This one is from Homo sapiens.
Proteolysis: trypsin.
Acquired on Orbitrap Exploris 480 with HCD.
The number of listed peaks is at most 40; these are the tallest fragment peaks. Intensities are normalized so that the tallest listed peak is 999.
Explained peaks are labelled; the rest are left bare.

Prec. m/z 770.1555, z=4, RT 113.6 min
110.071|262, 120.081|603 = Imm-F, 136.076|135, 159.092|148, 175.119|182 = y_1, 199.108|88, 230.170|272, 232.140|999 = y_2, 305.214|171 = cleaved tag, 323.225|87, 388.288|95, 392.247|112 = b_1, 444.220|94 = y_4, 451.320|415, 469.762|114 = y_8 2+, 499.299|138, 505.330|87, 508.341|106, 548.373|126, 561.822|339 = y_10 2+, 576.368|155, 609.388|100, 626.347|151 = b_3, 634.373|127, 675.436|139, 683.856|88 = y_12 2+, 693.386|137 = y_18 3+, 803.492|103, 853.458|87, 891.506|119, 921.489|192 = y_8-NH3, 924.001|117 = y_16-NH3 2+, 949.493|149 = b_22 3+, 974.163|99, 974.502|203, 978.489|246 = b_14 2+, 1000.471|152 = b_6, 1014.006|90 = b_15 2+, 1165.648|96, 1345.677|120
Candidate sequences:
* [TMTpro]-SFSMQDLTLIRDEDALPLQRPDGR | 0.90
Calculated monoisotopic mass: 3076.5936 Da
Cleavages seen: 10 of 23
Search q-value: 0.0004
Order not shown by the fragments: F2-S3, M4-D6, L7-D12, E13-D14, P17-R20, P21-D22